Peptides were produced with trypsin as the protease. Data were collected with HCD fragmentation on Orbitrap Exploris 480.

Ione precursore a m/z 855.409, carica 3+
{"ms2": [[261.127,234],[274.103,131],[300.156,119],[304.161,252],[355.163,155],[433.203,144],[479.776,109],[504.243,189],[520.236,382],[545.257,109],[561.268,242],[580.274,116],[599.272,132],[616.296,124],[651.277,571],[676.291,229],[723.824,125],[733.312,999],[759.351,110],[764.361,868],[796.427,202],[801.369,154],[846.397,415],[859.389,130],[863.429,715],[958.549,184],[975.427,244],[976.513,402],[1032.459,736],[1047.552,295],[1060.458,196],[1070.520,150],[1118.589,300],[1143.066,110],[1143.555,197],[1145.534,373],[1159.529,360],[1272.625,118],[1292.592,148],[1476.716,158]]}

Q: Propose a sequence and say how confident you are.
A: LFNADPDTDAVIM[Oxidation]IGEIGGDAEER (confidence 0.90)

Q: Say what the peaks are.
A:
  261.13 IM[Oxidation] internal
  300.16 IGE internal
  304.16 y2
  433.20 y3
  504.24 y4
  561.27 b5
  599.27 PDTDAV internal
  676.29 y6
  733.31 y7
  846.40 y8
  975.43 y9
  1032.46 y10
  1060.46 b10
  1145.53 y11
  1159.53 b11
  1272.63 b12
  1292.59 y12